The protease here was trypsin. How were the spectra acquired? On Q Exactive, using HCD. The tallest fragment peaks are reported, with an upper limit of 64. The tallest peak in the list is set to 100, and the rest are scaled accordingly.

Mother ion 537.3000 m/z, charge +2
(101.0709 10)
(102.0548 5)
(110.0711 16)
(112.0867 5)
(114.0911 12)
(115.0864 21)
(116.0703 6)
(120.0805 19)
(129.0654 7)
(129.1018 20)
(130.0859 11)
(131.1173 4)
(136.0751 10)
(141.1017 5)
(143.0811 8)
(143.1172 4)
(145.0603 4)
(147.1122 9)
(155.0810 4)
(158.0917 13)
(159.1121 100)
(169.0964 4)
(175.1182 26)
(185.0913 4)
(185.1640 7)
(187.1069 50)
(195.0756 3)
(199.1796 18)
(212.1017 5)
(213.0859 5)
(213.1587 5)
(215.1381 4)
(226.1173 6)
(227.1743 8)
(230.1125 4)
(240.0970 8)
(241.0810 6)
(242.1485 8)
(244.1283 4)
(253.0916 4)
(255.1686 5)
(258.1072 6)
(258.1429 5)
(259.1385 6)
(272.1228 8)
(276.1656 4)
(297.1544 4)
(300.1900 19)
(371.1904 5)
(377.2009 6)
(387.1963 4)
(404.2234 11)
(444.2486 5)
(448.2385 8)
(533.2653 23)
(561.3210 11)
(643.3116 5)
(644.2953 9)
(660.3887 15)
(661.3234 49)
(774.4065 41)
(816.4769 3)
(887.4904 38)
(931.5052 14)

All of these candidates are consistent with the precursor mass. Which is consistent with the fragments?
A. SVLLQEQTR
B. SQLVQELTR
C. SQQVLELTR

SVLLQEQTR (A).

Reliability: 99%
Peak assignments:
175.1182: y1
276.1656: y2
404.2234: y3
533.2653: y4
661.3234: y5
774.4065: y6
887.4904: y7
444.2486: y7^2
187.1069: b2
300.1900: b3
158.0917: y1-NH3
259.1385: y2-NH3
387.1963: y3-NH3
643.3116: y5-H2O
644.2953: y5-NH3
169.0964: b2-H2O
159.1121: a2
185.1640: int(VL-CO)
199.1796: int(LL-CO)
212.1017: int(QT-H2O)
213.1587: int(VL)
227.1743: int(LL)
230.1125: int(QT)
240.0970: int(QE-H2O)
242.1485: int(LQ)
258.1072: int(QE)
371.1904: int(LQE)
101.0709: Imm-Q
102.0548: Imm-E
112.0867: Imm-R-NH3